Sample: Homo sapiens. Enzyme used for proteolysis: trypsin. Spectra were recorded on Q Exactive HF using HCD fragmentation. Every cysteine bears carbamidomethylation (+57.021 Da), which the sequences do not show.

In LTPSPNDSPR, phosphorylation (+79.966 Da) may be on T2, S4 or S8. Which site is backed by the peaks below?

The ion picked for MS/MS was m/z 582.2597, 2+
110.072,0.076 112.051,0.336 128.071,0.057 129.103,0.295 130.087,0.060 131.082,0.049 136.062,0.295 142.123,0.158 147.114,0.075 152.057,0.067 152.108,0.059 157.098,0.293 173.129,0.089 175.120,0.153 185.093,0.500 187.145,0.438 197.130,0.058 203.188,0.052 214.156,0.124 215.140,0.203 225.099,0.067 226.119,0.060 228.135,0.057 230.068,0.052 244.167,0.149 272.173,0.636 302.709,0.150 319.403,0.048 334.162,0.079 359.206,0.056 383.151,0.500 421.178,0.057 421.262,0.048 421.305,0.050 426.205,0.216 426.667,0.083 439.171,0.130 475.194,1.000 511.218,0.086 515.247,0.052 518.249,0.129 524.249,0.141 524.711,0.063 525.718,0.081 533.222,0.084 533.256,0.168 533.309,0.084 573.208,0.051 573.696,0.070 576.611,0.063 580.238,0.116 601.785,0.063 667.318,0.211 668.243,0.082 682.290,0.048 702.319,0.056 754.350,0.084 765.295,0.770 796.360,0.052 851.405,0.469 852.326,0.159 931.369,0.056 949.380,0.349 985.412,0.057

Placement on S8 fits y6^2+ at 383.151, y3 at 439.171 and y6 at 765.295; placement on S4 does not. S8 fits y6^2+ at 383.151, y8^2+ at 475.194 and y6 at 765.295; the alternative, T2, fails to. S8 is the site: LTPSPNDS(ph)PR.

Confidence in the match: almost certain, 99%
Assigned peaks: y1 at 175.120, y2 at 272.173, y3 at 439.171, y5 at 668.243, y6 at 765.295, y6^2+ at 383.151, y7 at 852.326, y7^2+ at 426.667, y8 at 949.380, y8^2+ at 475.194, y9^2+ at 525.718, b2 at 215.140, y6-H3PO4 at 667.318, y6-H3PO4^2+ at 334.162, y7-H3PO4 at 754.350, y8-H3PO4 at 851.405, y8-H2O at 931.369, y8-H3PO4^2+ at 426.205, b2-H2O at 197.130, a2 at 187.145, internal PS-CO at 157.098, internal PS at 185.093, internal PSPND at 511.218